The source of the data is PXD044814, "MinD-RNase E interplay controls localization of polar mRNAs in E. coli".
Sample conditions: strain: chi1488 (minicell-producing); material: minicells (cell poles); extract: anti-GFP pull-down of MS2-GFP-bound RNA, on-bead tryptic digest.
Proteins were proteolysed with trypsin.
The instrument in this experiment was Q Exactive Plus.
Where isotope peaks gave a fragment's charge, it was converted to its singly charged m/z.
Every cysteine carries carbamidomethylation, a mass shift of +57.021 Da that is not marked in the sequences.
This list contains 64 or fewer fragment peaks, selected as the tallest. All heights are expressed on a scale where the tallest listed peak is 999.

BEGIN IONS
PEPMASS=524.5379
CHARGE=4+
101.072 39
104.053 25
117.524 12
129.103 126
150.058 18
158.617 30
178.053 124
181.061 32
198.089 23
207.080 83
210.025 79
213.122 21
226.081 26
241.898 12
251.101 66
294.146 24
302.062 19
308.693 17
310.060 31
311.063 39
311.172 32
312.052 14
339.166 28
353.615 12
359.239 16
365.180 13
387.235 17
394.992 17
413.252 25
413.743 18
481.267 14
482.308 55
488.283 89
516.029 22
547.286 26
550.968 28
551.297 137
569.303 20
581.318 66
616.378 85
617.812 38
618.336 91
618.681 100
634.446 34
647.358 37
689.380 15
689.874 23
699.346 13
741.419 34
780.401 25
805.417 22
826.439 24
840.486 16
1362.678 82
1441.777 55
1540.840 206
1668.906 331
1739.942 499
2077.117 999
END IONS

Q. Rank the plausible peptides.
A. QNLAQVERTPDQVKEIAR - 0.99

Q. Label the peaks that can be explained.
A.
y3: 359.239
y4: 488.283
y5: 616.378
y5++: 308.693
y12: 1441.777
y12+++: 481.267
y13: 1540.840
y14: 1668.906
y15: 1739.942
b10++: 569.303
y7-H2O++: 413.252
y7-NH3++: 413.743
y14-NH3++: 826.439
b2-NH3: 226.081
b3-NH3: 339.166
b11-H2O++: 617.812
b12-H2O: 1362.678
a1: 101.072

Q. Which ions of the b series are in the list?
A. b10.

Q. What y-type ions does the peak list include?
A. y3, y4, y5, y12, y13, y14 and y15.